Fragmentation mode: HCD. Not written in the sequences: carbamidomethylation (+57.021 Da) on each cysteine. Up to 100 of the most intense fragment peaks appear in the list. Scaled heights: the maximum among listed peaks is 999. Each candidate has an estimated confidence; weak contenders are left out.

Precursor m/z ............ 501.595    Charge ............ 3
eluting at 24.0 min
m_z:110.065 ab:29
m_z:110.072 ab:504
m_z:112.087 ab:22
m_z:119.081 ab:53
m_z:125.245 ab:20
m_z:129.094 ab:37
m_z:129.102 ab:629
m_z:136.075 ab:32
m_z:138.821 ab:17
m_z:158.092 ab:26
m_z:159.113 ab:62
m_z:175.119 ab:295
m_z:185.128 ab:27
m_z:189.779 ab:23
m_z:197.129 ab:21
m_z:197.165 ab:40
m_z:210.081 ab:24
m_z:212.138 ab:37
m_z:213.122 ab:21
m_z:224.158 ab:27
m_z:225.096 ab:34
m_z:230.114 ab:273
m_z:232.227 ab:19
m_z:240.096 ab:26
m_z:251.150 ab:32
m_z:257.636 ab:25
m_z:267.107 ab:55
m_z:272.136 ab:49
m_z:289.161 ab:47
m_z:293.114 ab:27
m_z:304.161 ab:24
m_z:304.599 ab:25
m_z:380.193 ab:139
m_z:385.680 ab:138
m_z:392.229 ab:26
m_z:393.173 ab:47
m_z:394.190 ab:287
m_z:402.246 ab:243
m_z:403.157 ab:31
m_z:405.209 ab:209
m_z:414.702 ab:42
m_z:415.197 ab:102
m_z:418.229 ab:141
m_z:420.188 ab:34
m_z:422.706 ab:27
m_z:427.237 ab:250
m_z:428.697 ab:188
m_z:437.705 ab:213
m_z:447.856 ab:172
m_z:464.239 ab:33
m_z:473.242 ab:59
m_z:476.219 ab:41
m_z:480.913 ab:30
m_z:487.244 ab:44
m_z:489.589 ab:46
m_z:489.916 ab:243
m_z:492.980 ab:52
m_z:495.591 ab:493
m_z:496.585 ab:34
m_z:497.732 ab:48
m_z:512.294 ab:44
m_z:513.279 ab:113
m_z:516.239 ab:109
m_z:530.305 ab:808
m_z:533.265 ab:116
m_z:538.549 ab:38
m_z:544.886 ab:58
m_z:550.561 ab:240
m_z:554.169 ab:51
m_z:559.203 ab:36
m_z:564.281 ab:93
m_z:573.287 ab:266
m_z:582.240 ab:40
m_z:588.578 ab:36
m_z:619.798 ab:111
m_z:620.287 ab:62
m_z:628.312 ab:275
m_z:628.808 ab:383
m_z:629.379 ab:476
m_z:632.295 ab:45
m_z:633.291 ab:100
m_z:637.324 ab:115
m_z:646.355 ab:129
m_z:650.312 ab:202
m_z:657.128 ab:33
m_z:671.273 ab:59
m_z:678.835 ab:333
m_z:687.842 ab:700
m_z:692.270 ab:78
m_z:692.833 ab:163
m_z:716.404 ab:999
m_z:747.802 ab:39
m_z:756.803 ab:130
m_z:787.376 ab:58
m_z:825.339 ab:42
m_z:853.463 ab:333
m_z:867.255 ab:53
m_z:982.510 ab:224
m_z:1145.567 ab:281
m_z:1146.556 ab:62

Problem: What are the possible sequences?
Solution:
1) KTQYEHSVQINR 99%

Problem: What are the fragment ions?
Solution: 110.072 = H immonium; 112.087 = R-NH3 immonium; 136.075 = Y immonium; 158.092 = y1-NH3; 175.119 = y1; 212.138 = b2-H2O; 213.122 = b2-NH3; 225.096 = internal-HS; 230.114 = internal-TQ; 267.107 = internal-EH; 272.136 = y2-NH3; 289.161 = y2; 293.114 = internal-YE; 385.680 = b6-NH3 2+; 393.173 = internal-TQY; 394.190 = b6 2+; 402.246 = y3; 418.229 = y7-H2O 2+; 427.237 = y7 2+; 428.697 = b7-H2O 2+; 437.705 = b7 2+; 487.244 = b8 2+; 495.591 = prec-H2O 3+; 512.294 = y4-H2O; 513.279 = y4-NH3; 530.305 = y4; 564.281 = y9-H2O 2+; 573.287 = y9 2+; 628.312 = y10-H2O 2+; 628.808 = y10-NH3 2+; 629.379 = y5; 632.295 = b5-H2O; 633.291 = b5-NH3; 637.324 = y10 2+; 650.312 = b5; 678.835 = y11-H2O 2+; 687.842 = y11 2+; 716.404 = y6; 787.376 = b6; 853.463 = y7; 982.510 = y8; 1145.567 = y9

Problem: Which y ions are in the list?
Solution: y1, y2, y3, y4, y5, y6, y7, y8, y9, y10 and y11.

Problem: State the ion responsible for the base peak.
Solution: The peak at m/z 716.404 is the ion y6, which here means the last 6 residues (SVQINR), charge 1+.

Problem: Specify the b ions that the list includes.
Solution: b5, b6, b7 and b8.

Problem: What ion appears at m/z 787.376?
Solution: m/z 787.376: b6, the first 6 residues (KTQYEH), charge 1+.